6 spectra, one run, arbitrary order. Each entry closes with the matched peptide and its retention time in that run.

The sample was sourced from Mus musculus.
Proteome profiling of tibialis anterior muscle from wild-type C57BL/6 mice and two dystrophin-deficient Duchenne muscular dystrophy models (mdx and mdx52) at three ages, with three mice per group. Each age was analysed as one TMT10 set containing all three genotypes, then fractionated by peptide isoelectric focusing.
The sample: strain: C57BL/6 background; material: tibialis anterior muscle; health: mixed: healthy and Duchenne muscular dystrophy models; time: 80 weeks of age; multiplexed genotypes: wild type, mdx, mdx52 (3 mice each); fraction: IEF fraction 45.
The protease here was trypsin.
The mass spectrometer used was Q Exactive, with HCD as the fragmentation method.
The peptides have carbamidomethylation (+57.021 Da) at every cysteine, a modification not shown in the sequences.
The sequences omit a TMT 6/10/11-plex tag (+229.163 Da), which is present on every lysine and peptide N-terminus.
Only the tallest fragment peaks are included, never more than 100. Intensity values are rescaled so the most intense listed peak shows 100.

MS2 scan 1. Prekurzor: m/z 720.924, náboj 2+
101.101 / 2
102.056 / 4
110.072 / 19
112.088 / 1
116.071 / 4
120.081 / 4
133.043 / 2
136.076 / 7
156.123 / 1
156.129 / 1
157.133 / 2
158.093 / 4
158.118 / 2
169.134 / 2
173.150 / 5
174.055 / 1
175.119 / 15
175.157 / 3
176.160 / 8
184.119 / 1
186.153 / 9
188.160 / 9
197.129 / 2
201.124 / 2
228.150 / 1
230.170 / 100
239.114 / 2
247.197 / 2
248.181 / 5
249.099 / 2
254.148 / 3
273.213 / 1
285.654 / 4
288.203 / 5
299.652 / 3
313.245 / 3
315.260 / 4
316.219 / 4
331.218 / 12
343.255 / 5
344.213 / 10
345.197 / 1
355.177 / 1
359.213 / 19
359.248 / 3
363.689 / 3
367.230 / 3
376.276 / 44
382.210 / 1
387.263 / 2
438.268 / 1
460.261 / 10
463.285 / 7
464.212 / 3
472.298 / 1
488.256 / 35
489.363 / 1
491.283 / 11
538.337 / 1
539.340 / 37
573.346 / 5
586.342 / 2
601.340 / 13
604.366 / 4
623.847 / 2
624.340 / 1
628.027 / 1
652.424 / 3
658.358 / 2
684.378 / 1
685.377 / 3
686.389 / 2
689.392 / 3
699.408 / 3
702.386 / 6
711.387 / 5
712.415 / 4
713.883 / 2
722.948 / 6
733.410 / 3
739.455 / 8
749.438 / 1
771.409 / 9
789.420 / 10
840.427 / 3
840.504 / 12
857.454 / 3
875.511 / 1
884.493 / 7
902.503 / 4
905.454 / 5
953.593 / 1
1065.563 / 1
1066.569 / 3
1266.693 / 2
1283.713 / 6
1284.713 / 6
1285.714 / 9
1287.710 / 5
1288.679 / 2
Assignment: EEITSIYK (99%)
Interpreted peaks:
102.056 → imm E
136.076 → imm Y
230.170 → intact tag
331.218 → a(1)
359.213 → b(1)
359.248 → y(1)-NH3
376.276 → y(1)
460.261 → a(2)
488.256 → b(2)
539.340 → y(2)
573.346 → a(3)
601.340 → b(3)
652.424 → y(3)
684.378 → b(4)-H2O
702.386 → b(4)
712.415 → prec-NH3++
739.455 → y(4)
771.409 → b(5)-H2O
789.420 → b(5)
840.504 → y(5)
884.493 → b(6)-H2O
902.503 → b(6)
953.593 → y(6)
1065.563 → b(7)
Elution time: 40.4 minutes

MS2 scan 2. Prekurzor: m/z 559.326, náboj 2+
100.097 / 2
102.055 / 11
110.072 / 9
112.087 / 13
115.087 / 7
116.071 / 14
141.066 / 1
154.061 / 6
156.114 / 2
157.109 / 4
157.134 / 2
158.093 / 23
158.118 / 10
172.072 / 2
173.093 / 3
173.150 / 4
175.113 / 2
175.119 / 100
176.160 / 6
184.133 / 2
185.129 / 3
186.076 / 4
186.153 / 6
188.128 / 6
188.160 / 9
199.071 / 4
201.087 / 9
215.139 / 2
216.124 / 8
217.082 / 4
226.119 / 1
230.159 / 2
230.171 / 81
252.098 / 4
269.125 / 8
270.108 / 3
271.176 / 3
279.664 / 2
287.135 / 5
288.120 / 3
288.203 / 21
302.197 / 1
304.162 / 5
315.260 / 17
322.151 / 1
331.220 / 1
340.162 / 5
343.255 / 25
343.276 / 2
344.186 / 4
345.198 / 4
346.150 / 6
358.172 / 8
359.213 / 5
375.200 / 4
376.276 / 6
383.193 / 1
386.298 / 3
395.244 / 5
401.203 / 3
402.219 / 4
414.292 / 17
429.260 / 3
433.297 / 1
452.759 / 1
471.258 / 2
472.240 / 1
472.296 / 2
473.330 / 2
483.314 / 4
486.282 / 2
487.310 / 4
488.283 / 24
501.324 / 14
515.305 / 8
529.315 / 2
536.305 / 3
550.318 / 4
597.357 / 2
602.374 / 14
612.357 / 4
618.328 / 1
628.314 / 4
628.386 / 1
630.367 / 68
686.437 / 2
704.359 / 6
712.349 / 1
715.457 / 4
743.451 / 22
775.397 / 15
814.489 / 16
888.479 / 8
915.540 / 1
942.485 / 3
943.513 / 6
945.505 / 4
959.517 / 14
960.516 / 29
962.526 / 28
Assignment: LASEIAER (99%)
Interpreted peaks:
102.055 → imm E
112.087 → imm R-NH3
157.109 → y(1)-H2O
157.134 → int IA-CO
158.093 → y(1)-NH3
173.093 → int AE-CO
175.119 → y(1)
185.129 → int IA
199.071 → int SE-H2O
201.087 → int AE
217.082 → int SE
230.171 → intact tag
270.108 → int ASE-H2O
287.135 → y(2)-NH3
288.120 → int ASE
304.162 → y(2)
315.260 → a(1)
343.255 → b(1)
358.172 → y(3)-NH3
375.200 → y(3)
386.298 → a(2)
401.203 → int ASEI
414.292 → b(2)
471.258 → y(4)-NH3
473.330 → a(3)
483.314 → b(3)-H2O
488.283 → y(4)
501.324 → b(3)
550.318 → prec-H2O++
602.374 → a(4)
612.357 → b(4)-H2O
630.367 → b(4)
704.359 → y(6)
715.457 → a(5)
743.451 → b(5)
775.397 → y(7)
814.489 → b(6)
Elution time: 31.0 minutes

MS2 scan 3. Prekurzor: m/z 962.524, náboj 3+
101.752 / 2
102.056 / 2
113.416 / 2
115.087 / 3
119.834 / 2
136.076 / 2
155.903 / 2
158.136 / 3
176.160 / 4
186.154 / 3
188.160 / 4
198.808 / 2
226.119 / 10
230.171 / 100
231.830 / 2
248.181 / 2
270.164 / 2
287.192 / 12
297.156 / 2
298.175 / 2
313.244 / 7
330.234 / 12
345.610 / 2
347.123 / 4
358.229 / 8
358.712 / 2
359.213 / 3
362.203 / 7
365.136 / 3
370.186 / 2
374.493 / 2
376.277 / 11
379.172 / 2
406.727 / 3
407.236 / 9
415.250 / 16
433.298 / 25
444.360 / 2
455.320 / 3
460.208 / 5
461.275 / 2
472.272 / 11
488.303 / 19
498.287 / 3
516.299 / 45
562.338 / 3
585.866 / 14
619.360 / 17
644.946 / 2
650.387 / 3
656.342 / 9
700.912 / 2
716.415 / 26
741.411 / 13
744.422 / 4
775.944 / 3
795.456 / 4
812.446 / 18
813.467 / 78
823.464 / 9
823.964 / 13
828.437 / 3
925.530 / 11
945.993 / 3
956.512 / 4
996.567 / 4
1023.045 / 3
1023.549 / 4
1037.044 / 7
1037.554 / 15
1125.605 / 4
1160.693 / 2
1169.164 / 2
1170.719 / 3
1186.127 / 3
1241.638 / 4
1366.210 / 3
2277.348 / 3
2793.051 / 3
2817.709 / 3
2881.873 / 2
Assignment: GAGTPQALAEDSASTEKPPGEGK (99%)
Interpreted peaks:
102.056 → imm E
226.119 → int PQ
230.171 → intact tag
287.192 → b(1)
297.156 → int PQA
330.234 → a(2)
358.229 → b(2)
358.712 → y(5)++
376.277 → y(1)
407.236 → y(6)++
415.250 → b(3)
433.298 → y(2)
455.320 → int KP
488.303 → a(4)
498.287 → b(4)-H2O
516.299 → b(4)
562.338 → y(3)
585.866 → y(7)++
619.360 → y(4)
650.387 → y(8)++
700.912 → y(9)++
716.415 → y(5)
741.411 → b(6)
744.422 → y(10)++
795.456 → y(6)-H2O
812.446 → b(7)
813.467 → y(6)
823.464 → y(12)++
823.964 → y(12)++ isotope
925.530 → b(8)
956.512 → prec-H2O+++
996.567 → b(9)
1037.044 → b(17)++
1037.554 → y(16)++
1125.605 → b(10)
1170.719 → y(7)
Elution time: 33.4 minutes

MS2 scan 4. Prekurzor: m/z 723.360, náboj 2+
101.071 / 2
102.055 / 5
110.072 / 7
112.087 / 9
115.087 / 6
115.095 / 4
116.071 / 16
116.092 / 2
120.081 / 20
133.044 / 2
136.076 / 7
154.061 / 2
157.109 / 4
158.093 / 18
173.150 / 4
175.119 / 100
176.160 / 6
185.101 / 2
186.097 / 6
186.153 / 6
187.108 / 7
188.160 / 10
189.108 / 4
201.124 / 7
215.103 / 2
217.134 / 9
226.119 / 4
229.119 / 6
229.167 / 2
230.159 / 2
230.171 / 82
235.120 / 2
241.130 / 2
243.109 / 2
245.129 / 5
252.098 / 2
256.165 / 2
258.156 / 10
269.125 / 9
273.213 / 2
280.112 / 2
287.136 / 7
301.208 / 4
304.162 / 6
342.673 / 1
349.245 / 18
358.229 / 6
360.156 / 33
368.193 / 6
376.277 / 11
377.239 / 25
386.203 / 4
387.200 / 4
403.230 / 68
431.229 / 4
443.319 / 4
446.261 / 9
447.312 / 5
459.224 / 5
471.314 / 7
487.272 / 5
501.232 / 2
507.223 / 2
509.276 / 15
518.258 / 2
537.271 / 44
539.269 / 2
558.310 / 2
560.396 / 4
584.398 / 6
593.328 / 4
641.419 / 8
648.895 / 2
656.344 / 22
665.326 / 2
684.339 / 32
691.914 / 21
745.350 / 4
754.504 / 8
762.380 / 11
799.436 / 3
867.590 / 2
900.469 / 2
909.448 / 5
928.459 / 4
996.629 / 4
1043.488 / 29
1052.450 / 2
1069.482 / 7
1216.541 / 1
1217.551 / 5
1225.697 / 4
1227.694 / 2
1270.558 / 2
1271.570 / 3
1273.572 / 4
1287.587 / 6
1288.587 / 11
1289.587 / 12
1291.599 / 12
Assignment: FCFPFDVER (99%)
Interpreted peaks:
102.055 → imm E
112.087 → imm R-NH3
120.081 → imm F
133.044 → imm C(cam)
157.109 → y(1)-H2O
158.093 → y(1)-NH3
175.119 → y(1)
187.108 → int DV-CO
201.124 → int VE-CO
215.103 → int DV
217.134 → int FP-CO
229.119 → int VE
230.171 → intact tag
245.129 → int FP
287.136 → y(2)-NH3
304.162 → y(2)
349.245 → a(1)
360.156 → int PFD
377.239 → b(1)
386.203 → y(3)-NH3
403.230 → y(3)
459.224 → int PFDV
501.232 → y(4)-NH3
507.223 → int FPFD
509.276 → a(2)
518.258 → y(4)
537.271 → b(2)
656.344 → a(3)
665.326 → y(5)
684.339 → b(3)
745.350 → y(6)-NH3
762.380 → y(6)
900.469 → a(5)
909.448 → y(7)
928.459 → b(5)
1043.488 → b(6)
1052.450 → y(8)-NH3
1069.482 → y(8)
Apparently also in the isolation window: AGLLGLLEEM[Oxidation]R, charge 2, m/z 723.92; its peaks: b(2) 358.229, b(3) 471.314, b(4) 584.398, b(5) 641.419, b(6) 754.504, b(7) 867.590, b(8) 996.629
Elution time: 56.3 minutes

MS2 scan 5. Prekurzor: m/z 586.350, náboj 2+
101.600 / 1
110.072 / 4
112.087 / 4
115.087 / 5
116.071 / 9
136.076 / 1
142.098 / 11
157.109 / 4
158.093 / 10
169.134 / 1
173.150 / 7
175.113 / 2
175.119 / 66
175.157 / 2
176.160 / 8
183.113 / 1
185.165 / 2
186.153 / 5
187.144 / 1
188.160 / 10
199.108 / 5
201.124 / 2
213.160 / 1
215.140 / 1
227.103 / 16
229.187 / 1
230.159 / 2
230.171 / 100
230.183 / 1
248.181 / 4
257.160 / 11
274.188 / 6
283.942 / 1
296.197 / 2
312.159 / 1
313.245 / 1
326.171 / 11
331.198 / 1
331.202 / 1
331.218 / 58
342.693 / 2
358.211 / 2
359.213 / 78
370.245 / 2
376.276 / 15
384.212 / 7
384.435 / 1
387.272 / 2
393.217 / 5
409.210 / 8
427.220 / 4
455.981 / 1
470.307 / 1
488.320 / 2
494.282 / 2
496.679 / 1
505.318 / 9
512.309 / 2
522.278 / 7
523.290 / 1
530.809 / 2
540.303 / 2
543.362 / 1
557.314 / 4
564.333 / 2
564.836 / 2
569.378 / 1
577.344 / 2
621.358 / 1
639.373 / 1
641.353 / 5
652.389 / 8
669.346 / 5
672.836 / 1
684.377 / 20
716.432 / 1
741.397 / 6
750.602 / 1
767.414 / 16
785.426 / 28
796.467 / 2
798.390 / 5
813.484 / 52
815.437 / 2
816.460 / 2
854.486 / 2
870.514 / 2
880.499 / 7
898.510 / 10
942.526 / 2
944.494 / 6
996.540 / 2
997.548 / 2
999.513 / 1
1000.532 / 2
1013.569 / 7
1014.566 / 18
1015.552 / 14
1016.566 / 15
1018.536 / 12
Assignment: EPEVTIVR (99%)
Interpreted peaks:
112.087 → imm R-NH3
157.109 → y(1)-H2O
158.093 → y(1)-NH3
175.119 → y(1)
183.113 → int VT-H2O
185.165 → int IV-CO
187.144 → int TI-CO
199.108 → int PE-CO
201.124 → int VT
213.160 → int IV
215.140 → int TI
227.103 → int PE
230.171 → intact tag
257.160 → y(2)-NH3
274.188 → y(2)
326.171 → int PEV
331.218 → a(1)
359.213 → b(1)
370.245 → y(3)-NH3
387.272 → y(3)
427.220 → int PEVT
470.307 → y(4)-H2O
488.320 → y(4)
540.303 → int PEVTI
557.314 → a(3)
569.378 → y(5)-H2O
577.344 → prec-H2O++
639.373 → int PEVTIV
684.377 → b(4)
716.432 → y(6)
767.414 → b(5)-H2O
785.426 → b(5)
813.484 → y(7)
870.514 → a(6)
880.499 → b(6)-H2O
898.510 → b(6)
Elution time: 33.5 minutes

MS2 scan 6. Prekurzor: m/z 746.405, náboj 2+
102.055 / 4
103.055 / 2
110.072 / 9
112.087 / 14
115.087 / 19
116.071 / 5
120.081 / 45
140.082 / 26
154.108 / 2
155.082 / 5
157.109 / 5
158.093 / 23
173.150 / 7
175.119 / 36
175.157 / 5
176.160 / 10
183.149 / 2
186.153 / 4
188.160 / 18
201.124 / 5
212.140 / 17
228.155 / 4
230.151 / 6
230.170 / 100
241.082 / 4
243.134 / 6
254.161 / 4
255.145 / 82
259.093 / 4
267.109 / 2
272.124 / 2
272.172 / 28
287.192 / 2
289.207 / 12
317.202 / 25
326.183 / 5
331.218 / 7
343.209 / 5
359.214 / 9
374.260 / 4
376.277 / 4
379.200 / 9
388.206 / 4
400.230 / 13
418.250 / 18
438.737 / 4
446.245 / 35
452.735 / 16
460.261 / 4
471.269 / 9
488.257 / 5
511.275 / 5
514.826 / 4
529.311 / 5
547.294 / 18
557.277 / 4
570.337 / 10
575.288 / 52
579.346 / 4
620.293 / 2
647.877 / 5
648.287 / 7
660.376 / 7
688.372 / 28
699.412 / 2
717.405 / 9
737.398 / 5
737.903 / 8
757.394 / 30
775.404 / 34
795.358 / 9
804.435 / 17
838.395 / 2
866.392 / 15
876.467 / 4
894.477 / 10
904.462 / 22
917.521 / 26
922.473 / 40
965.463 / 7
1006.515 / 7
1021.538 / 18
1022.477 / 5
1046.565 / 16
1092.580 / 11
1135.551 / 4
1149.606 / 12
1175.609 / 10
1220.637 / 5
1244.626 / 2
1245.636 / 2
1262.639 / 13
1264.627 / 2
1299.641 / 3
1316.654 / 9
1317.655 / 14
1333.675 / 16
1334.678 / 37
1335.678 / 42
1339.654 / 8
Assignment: SEELSFVAGAPR (99%)
Interpreted peaks:
102.055 → imm E
112.087 → imm R-NH3
120.081 → imm F
157.109 → y(1)-H2O
158.093 → y(1)-NH3
175.119 → y(1)
201.124 → int LS
230.170 → intact tag
241.082 → int EE-H2O
243.134 → int EL
254.161 → y(2)-H2O
255.145 → y(2)-NH3
259.093 → int EE
272.172 → y(2)
289.207 → a(1)
317.202 → b(1)
326.183 → y(3)-NH3
343.209 → y(3)
400.230 → y(4)
418.250 → a(2)
446.245 → b(2)
471.269 → y(5)
547.294 → a(3)
557.277 → b(3)-H2O
570.337 → y(6)
575.288 → b(3)
660.376 → a(4)
688.372 → b(4)
717.405 → y(7)
737.398 → prec-H2O++
737.903 → prec-H2O++ isotope
757.394 → b(5)-H2O
775.404 → b(5)
804.435 → y(8)
894.477 → a(6)
904.462 → b(6)-H2O
917.521 → y(9)
922.473 → b(6)
1021.538 → b(7)
1046.565 → y(10)
1092.580 → b(8)
1149.606 → b(9)
1175.609 → y(11)
1220.637 → b(10)
Elution time: 42.6 minutes